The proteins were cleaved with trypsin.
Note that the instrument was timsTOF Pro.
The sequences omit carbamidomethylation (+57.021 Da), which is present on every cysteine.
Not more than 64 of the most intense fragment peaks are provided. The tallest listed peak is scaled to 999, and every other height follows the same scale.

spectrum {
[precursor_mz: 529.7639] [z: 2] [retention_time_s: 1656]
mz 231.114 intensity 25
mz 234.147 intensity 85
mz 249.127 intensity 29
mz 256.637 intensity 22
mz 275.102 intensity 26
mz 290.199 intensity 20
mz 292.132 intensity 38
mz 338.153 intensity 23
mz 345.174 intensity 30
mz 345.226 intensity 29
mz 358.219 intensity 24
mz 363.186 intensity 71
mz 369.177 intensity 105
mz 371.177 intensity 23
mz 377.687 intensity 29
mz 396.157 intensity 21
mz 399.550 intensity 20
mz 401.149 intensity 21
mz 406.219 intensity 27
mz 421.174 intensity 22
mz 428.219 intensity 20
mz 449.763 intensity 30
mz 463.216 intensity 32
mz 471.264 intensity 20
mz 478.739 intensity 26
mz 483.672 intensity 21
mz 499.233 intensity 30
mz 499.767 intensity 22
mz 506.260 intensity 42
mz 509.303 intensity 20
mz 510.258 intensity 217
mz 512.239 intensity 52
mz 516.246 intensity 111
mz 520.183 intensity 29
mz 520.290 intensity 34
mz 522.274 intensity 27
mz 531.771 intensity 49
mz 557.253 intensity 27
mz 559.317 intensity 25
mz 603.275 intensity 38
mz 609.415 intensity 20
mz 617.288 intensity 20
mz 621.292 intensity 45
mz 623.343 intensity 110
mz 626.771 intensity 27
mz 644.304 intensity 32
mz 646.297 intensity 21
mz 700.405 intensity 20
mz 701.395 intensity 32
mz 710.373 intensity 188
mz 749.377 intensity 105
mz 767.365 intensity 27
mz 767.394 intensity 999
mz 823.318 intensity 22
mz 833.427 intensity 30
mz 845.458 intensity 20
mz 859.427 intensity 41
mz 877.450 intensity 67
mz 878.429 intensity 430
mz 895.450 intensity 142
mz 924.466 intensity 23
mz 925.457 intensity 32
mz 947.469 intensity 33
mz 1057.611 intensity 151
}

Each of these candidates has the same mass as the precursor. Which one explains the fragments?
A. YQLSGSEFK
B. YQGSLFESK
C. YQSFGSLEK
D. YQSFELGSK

B: YQGSLFESK. Matched b and y ion counts: 4 for A, 8 for B, 3 for C and 4 for D.

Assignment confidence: firm
Assignments: y7 767.394 | y8-NH3 878.429 | y4 510.258 | y6 710.373 | y8 895.450 | y5 623.343 | y7-H2O 749.377 | y2 234.147 | y3 363.186 | y8-H2O 877.450 | b2 292.132 | y3-H2O 345.174 | b2-NH3 275.102